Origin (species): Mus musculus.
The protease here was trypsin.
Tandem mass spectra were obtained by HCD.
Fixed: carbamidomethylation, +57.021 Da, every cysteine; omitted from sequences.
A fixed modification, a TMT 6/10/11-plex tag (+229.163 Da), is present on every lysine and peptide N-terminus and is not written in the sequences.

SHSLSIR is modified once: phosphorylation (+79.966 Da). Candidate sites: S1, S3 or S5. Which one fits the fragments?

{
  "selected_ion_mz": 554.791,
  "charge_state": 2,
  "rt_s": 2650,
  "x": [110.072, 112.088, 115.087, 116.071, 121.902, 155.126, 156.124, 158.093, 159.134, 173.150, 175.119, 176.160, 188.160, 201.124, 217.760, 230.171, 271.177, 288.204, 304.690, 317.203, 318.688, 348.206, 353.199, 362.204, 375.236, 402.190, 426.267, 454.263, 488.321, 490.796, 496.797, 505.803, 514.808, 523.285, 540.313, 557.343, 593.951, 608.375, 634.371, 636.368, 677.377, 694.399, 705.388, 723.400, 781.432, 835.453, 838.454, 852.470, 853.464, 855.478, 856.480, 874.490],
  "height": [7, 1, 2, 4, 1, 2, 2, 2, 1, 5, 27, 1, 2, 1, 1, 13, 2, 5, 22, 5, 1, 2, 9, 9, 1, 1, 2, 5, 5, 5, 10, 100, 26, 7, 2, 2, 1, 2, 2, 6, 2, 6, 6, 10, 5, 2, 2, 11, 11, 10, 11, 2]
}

The modification is located at S3, i.e. SHS(+79.97)LSIR. The ion evidence from b1 at 317.203 and b2 at 454.263 matches a modified S3 and not a modification on S1. Take y3 at 375.236 and y4 at 488.321: this evidence fits S3 and not S5.

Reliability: almost certain, 99%
Explained peaks:
* 505.80 = prec-H3PO4(2+)
* 175.12 = y1
* 230.17 = intact tag
* 723.40 = b5-H3PO4
* 362.20 = b5-H3PO4(2+)
* 110.07 = Imm-H
* 523.29 = b3-H3PO4
* 636.37 = b4-H3PO4
* 694.40 = y6-H3PO4
* 317.20 = b1
* 488.32 = y4
* 288.20 = y2
* 454.26 = b2
* 158.09 = y1-NH3
* 426.27 = a2
* 557.34 = y5-H3PO4
* 271.18 = y2-NH3
* 318.69 = b4-H3PO4(2+)
* 402.19 = b5-H2O(2+)
* 112.09 = Imm-R-NH3
* 375.24 = y3
* 201.12 = internal LS